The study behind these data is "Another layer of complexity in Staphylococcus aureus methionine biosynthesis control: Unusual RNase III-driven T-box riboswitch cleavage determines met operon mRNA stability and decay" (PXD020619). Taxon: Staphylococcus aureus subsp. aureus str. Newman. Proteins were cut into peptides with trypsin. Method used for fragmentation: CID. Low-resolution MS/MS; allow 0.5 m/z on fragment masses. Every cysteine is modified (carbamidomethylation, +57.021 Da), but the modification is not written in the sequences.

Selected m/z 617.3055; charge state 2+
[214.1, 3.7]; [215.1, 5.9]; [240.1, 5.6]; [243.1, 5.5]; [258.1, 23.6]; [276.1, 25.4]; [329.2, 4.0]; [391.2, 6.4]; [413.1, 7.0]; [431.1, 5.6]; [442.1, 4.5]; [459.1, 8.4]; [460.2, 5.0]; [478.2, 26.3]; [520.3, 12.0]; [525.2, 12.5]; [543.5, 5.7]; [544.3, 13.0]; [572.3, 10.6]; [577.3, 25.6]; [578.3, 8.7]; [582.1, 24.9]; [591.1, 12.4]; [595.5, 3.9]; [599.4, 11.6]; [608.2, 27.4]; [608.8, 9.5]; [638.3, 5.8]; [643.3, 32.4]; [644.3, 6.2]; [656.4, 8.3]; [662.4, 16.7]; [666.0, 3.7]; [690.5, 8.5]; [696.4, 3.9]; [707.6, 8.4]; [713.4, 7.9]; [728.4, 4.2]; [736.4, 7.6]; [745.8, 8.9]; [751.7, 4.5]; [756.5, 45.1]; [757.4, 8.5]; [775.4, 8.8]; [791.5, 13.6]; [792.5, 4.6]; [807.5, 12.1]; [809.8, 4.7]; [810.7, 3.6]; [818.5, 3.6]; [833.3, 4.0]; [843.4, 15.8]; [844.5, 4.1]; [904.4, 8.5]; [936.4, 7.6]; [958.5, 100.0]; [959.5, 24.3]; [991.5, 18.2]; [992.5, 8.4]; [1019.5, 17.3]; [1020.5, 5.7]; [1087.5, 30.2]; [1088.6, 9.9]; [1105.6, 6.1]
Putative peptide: none found